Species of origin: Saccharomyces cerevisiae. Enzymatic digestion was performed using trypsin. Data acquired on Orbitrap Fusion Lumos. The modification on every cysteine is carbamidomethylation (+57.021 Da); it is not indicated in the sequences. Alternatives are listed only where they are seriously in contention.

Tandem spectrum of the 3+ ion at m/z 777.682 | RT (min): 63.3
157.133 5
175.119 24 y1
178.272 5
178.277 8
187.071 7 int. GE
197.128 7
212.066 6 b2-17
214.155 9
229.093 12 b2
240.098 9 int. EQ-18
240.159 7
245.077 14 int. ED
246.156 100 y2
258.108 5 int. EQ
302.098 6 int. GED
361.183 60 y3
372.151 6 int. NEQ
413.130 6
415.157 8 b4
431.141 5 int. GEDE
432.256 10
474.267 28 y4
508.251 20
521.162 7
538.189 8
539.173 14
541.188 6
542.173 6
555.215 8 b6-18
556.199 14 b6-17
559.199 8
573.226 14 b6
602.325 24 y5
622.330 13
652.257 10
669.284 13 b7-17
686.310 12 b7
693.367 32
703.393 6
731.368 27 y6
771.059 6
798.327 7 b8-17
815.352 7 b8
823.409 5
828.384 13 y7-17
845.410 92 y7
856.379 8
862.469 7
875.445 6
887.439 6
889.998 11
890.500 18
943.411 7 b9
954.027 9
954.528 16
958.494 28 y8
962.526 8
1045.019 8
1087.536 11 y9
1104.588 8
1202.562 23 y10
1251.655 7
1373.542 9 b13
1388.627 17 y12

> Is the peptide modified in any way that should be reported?
Yes, this peptide carries deamidation on N19.

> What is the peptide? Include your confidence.
NNGESAIEQGEDEINEQLN(deam)AR, 0.99

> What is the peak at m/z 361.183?
The identity of the m/z 361.183 peak is y3: the last 3 residues (NAR), charge 1+.